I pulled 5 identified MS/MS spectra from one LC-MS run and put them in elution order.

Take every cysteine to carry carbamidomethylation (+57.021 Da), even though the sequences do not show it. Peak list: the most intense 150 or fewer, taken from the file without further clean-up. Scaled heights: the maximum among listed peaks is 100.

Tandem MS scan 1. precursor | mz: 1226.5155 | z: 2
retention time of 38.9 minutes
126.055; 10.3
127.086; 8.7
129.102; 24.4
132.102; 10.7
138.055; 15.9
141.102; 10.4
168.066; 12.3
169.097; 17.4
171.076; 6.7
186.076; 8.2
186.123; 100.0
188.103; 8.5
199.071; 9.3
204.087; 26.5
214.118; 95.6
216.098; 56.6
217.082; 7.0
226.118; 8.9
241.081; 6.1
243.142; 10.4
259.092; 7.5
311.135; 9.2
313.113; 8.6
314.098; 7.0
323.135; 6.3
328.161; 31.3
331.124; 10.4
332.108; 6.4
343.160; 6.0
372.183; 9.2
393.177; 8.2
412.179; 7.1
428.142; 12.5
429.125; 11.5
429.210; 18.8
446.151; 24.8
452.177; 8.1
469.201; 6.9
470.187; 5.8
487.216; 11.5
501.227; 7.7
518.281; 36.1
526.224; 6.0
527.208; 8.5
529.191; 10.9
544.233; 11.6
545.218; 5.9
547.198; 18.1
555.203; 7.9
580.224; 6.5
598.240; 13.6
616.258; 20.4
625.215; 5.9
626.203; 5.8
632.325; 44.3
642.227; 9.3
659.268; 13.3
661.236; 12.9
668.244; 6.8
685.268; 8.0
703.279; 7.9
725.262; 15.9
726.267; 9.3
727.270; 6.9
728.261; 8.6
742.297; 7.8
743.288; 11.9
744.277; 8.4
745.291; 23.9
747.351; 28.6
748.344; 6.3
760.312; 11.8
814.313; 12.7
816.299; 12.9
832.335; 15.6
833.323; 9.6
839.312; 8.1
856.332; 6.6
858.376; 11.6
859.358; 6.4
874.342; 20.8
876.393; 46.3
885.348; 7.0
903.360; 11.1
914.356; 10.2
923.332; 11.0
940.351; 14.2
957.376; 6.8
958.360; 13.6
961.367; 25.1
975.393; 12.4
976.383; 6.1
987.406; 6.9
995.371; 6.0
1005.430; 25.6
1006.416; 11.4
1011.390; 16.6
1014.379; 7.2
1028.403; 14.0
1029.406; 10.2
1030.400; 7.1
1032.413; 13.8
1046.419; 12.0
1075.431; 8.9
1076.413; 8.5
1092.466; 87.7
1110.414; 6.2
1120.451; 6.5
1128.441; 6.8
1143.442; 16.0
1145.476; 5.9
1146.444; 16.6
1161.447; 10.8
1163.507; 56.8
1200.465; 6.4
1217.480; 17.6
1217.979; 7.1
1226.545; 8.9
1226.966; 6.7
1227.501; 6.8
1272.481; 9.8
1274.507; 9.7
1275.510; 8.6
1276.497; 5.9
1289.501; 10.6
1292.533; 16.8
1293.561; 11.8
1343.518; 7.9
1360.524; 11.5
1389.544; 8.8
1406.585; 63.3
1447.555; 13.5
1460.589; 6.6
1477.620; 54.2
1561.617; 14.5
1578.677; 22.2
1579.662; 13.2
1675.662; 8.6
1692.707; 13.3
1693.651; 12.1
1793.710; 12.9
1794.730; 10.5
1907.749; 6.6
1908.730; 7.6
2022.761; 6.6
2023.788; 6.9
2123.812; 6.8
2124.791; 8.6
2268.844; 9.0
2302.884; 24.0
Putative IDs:
* NVNTDDTNTANEASEEDNKEEL (99%)
Modified residues: none | Chemical formula: C95H150N28O48 | Matched intensity: 57% | Measured neutral mass: 2451.016 Da
Assigned peaks: 132.10 is y1 +L; 518.28 is y4 +KEE; 632.33 is y5 +N; 747.35 is y6 +D; 876.39 is y7 +E; 1005.43 is y8 +E; 1092.47 is y9 +S; 1163.51 is y10 +A; 1292.53 is y11 +E; 1406.59 is y12 +N; 1477.62 is y13 +A; 1578.68 is y14 +T; 1692.71 is y15 +N; 214.12 is b2 +NV; 328.16 is b3 +N; 429.21 is b4 +T; 544.23 is b5 +D; 659.27 is b6 +D; 760.31 is b7 +T; 874.34 is b8 +N; 975.39 is b9 +T; 1046.42 is b10 +A; 1289.50 is b12 +NE; 372.18 is y3-H2O; 858.38 is y7-H2O; 859.36 is y7-NH3; 987.41 is y8-H2O; 1075.43 is y9-NH3; 1145.48 is y10-H2O; 1389.54 is y12-NH3; 1460.59 is y13-NH3; 1561.62 is y14-NH3; 1675.66 is y15-NH3; 311.14 is b3-NH3; 412.18 is b4-NH3; 526.22 is b5-H2O; 527.21 is b5-NH3; 642.23 is b6-NH3; 742.30 is b7-H2O; 743.29 is b7-NH3; 856.33 is b8-H2O; 957.38 is b9-H2O; 958.36 is b9-NH3; 1143.44 is b11-NH3; 1272.48 is b12-NH3; 1343.52 is b13-NH3; 2302.88 is b21-H2O; 186.12 is a2; 188.10 is int NT-CO; 199.07 is int TD-H2O; 216.10 is int NT; 217.08 is int TD; 241.08 is int EE-H2O; 259.09 is int EE; 313.11 is int NTD-H2O; 314.10 is int TDD-H2O; 331.12 is int NTD; 332.11 is int TDD; 446.15 is int NTDD; 487.22 is int EDNK; 501.23 is int NKEE

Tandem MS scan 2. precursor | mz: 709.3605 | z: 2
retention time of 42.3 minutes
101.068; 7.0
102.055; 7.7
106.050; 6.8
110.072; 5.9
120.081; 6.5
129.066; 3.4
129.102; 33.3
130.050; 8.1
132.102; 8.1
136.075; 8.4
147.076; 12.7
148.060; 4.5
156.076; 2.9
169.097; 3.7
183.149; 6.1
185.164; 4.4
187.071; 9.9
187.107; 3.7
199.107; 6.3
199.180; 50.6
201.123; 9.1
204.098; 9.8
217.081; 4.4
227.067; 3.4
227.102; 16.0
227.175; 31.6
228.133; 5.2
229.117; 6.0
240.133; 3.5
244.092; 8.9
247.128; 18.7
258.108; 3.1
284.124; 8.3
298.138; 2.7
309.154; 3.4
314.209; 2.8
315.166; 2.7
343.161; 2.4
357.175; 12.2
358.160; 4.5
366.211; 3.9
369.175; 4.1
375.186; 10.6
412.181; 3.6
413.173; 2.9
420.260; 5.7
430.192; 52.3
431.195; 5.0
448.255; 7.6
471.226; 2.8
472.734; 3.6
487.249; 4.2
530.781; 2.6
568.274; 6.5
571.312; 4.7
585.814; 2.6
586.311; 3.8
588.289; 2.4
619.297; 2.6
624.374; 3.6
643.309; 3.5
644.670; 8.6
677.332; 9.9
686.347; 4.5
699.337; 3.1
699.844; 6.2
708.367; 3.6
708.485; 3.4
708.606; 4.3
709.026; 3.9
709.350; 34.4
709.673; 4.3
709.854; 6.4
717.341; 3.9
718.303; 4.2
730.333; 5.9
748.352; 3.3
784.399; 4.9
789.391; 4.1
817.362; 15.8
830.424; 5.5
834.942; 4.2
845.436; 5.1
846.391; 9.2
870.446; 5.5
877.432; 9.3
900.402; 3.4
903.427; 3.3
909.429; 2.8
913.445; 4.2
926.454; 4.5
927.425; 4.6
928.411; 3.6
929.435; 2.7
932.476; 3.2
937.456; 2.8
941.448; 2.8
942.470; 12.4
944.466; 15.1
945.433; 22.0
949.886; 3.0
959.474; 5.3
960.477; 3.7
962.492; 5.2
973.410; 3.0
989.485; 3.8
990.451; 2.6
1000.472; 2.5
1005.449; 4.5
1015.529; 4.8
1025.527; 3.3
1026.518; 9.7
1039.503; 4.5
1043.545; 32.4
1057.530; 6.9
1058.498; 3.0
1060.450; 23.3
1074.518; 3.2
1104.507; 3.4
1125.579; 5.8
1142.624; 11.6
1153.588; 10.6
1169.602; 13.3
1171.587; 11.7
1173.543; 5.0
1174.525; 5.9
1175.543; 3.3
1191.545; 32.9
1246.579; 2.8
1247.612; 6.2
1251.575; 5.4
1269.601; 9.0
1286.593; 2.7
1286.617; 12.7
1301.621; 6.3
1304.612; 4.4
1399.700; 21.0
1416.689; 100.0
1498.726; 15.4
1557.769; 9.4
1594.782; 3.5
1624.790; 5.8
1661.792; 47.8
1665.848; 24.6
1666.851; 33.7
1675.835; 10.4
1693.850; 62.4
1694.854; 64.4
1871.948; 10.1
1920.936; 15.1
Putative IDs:
* ILSGDKSENVQDL (98%)
Modified residues: none | Chemical formula: C59H100N16O24 | Matched intensity: 23% | Measured neutral mass: 1416.706 Da
Assigned peaks: 132.10 is y1 +L; 247.13 is y2 +D; 375.19 is y3 +Q; 717.34 is y6 +ENV; 1104.51 is y10; 1191.55 is y11 +S; 227.18 is b2 +IL; 314.21 is b3 +S; 830.42 is b8; 944.47 is b9 +N; 472.73 is b9 2+; 1171.59 is b11 +VQ; 1286.62 is b12 +D; 229.12 is y2-H2O; 357.18 is y3-H2O; 358.16 is y3-NH3; 1173.54 is y11-H2O; 1174.53 is y11-NH3; 926.45 is b9-H2O; 1025.53 is b10-H2O; 1153.59 is b11-H2O; 1269.60 is b12-NH3; 199.18 is a2; 343.16 is int ENV; 430.19 is int SENV; 102.06 is Imm-E; 431.20 is int SENV iso1

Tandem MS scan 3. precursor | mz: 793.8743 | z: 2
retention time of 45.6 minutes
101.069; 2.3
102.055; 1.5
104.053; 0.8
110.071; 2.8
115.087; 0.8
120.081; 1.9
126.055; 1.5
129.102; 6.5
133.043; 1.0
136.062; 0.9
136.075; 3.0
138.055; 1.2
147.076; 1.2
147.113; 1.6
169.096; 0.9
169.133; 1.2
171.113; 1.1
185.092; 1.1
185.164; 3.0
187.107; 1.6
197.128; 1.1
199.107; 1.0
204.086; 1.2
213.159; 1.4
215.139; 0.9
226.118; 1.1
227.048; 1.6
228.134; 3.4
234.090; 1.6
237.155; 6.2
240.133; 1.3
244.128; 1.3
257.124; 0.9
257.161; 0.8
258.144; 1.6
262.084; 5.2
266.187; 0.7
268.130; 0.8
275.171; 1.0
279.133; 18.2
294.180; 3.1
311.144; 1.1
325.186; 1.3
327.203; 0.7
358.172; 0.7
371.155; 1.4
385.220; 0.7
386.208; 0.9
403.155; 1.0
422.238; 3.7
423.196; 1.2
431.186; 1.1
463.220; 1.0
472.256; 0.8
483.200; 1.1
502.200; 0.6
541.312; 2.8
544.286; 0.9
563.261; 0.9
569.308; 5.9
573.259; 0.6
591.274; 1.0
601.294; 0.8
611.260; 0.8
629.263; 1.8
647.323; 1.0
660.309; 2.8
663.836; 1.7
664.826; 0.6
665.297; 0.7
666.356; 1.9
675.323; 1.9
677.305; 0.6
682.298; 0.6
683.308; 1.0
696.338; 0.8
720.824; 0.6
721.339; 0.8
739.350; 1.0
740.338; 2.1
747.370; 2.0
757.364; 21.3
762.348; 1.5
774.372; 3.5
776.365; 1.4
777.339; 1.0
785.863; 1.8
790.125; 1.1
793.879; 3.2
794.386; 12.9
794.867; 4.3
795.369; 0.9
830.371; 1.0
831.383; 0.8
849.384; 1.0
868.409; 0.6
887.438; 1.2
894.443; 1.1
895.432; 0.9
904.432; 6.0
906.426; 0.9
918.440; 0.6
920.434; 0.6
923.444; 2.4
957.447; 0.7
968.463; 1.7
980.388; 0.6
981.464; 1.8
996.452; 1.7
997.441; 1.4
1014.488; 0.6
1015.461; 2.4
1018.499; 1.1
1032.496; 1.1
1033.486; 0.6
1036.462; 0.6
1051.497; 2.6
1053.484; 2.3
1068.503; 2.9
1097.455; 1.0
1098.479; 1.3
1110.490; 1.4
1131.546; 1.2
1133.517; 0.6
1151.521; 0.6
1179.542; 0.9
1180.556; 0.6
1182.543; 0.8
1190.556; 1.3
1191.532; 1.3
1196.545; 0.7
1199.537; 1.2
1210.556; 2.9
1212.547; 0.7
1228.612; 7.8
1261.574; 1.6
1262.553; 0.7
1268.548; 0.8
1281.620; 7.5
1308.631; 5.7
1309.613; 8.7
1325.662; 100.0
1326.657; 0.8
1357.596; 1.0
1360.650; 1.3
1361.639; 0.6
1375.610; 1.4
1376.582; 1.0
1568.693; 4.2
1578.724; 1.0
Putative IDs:
* TCPPVQFPPCQQK (99%)
Modified residues: only the fixed ones | Chemical formula: C69H107N19O20S2 | Matched intensity: 52% | Measured neutral mass: 1585.734 Da
Assigned peaks: 147.11 is y1 +K; 275.17 is y2 +Q; 563.26 is y4 +CQ; 660.31 is y5 +P; 757.36 is y6 +P; 904.43 is y7 +F; 1032.50 is y8 +Q; 1131.55 is y9 +V; 1228.61 is y10 +P; 1325.66 is y11 +P; 262.08 is b2 +TC; 683.31 is b6; 129.10 is y1-H2O; 257.16 is y2-H2O; 258.14 is y2-NH3; 385.22 is y3-H2O; 740.34 is y6-NH3; 1015.46 is y8-NH3; 1308.63 is y11-NH3; 234.09 is a2; 793.88 is precursor 2+; 169.13 is int PV-CO; 197.13 is int PV; 228.13 is int VQ; 257.12 is int QQ; 294.18 is int PPV; 325.19 is int PVQ; 422.24 is int PPVQ; 472.26 is int PVQF; 483.20 is int PPCQ; 569.31 is int PPVQF; 611.26 is int PPCQQ; 666.36 is int PPVQFP; 101.07 is Imm-Q; 120.08 is Imm-F; 133.04 is Imm-C(cam); 1326.66 is y11 iso1

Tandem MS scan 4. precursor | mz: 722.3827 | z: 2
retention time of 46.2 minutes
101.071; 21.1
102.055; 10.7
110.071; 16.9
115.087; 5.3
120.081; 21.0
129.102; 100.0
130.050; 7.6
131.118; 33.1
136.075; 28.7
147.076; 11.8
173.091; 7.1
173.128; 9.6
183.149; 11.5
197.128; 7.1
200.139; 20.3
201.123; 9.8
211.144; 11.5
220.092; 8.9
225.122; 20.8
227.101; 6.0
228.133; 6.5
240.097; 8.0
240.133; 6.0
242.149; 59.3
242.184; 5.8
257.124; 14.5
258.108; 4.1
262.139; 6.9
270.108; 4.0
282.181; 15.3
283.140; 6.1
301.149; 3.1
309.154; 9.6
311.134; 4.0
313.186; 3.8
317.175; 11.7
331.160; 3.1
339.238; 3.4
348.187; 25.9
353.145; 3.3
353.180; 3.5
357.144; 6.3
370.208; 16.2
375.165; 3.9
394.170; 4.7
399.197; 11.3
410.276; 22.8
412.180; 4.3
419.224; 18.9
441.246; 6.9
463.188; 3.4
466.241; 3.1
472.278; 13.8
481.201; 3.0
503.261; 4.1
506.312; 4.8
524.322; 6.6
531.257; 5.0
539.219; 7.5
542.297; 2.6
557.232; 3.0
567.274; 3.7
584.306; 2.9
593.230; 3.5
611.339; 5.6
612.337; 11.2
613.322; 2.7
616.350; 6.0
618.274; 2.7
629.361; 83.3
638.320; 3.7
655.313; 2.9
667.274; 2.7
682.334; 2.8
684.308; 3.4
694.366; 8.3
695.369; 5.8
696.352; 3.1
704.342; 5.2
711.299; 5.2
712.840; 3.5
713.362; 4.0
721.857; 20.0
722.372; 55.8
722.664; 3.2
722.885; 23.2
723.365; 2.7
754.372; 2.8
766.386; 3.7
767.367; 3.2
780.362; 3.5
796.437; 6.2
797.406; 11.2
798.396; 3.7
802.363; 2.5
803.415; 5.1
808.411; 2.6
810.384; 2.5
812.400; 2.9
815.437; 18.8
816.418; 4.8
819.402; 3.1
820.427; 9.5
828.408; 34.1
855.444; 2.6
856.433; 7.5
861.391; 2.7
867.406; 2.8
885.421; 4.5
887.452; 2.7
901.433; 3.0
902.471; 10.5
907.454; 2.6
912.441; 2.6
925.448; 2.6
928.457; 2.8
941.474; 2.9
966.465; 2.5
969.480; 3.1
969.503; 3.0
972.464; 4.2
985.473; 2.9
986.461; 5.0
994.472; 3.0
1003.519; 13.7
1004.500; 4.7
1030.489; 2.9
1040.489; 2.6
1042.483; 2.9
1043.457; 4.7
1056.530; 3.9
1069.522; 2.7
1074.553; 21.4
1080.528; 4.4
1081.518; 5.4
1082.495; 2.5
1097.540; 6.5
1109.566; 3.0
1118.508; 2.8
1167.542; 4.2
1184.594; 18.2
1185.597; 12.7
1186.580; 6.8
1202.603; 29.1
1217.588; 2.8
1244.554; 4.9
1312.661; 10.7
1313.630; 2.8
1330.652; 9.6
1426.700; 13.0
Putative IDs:
* LQQATSWPLAKNS (99%)
Modified residues: none | Chemical formula: C64H102N18O20 | Matched intensity: 34% | Measured neutral mass: 1442.751 Da
Assigned peaks: 220.09 is y2 +NS; 348.19 is y3 +K; 419.22 is y4 +A; 629.36 is y6 +PL; 815.44 is y7 +W; 902.47 is y8 +S; 1003.52 is y9 +T; 1074.55 is y10 +A; 1202.60 is y11 +Q; 242.15 is b2 +LQ; 370.21 is b3 +Q; 441.25 is b4 +A; 542.30 is b5 +T; 331.16 is y3-NH3; 612.34 is y6-NH3; 1184.59 is y11-H2O; 1312.66 is y12-H2O; 225.12 is b2-NH3; 353.18 is b3-NH3; 282.18 is int PLA; 283.14 is int QAT-H2O; 301.15 is int QAT; 375.17 is int TSW; 410.28 is int PLAK; 524.32 is int PLAKN; 101.07 is Imm-Q; 1185.60 is y11-H2O iso1

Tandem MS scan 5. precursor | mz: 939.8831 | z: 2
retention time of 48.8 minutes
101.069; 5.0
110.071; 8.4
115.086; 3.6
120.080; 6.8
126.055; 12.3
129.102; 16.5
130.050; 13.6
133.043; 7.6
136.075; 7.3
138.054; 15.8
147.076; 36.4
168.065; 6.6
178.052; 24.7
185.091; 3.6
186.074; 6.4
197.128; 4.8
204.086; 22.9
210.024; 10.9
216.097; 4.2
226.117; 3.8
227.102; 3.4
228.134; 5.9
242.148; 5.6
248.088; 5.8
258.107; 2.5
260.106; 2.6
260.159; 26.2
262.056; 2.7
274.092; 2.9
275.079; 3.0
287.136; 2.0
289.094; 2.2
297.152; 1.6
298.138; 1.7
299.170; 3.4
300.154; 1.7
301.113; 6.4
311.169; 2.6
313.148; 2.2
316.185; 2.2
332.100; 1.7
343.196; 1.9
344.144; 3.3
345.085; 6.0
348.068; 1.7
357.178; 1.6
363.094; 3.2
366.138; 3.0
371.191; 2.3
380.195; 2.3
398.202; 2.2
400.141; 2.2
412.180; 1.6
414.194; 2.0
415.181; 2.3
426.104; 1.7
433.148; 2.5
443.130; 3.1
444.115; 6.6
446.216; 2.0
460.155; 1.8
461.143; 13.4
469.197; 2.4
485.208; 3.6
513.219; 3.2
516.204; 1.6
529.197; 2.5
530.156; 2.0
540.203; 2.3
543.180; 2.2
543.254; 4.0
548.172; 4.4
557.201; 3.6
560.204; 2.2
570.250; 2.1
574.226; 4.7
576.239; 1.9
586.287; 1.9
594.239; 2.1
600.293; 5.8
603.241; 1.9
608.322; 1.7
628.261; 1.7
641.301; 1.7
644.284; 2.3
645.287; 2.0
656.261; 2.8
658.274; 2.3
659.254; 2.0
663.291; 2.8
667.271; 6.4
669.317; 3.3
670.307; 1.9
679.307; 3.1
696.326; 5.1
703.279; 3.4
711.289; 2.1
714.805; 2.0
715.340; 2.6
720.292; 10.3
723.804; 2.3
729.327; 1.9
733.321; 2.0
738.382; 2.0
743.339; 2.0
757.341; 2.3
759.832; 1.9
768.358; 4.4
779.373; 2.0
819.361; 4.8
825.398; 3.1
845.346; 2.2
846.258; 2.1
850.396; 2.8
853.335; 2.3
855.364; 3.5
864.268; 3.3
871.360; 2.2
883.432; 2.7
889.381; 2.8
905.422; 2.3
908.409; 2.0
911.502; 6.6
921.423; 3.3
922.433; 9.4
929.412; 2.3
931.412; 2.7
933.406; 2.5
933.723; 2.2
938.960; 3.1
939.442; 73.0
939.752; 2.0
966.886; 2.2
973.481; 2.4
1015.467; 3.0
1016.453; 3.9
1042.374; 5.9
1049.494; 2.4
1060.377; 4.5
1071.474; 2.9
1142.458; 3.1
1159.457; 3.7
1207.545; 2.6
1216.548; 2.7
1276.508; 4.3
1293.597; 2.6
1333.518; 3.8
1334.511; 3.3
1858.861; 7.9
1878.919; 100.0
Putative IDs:
* DSCQGDSGGPVVCNGELQ (90%)
Modified residues: only the fixed ones | Chemical formula: C72H115N23O32S2 | Matched intensity: 22% | Measured neutral mass: 1877.752 Da
Assigned peaks: 147.08 is y1 +Q; 260.16 is y2 +L; 446.22 is y4 +GE; 720.29 is y6 +CN; 819.36 is y7 +V; 1216.55 is y12; 363.09 is b3 +DSC; 548.17 is b5 +QG; 864.27 is b9; 1159.46 is b12 +PVV; 130.05 is y1-NH3; 242.15 is y2-H2O; 371.19 is y3-H2O; 345.09 is b3-H2O; 530.16 is b5-H2O; 846.26 is b9-H2O; 1042.37 is b11-H2O; 300.15 is int GEL; 301.11 is int QGD; 311.17 is int GGPV; 332.10 is int CNG; 414.19 is int NGEL; 433.15 is int SCQG; 461.14 is int CQGD; 101.07 is Imm-Q; 133.04 is Imm-C(cam)

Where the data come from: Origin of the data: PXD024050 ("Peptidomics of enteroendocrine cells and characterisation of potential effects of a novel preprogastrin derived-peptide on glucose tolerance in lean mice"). The material is from Mus musculus. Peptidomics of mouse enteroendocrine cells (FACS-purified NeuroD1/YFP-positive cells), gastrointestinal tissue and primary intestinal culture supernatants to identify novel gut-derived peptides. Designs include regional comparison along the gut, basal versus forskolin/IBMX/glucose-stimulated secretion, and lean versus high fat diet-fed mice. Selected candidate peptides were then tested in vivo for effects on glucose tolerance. No enzymatic digestion preceded the measurement of these peptides. The instrument was Q Exactive.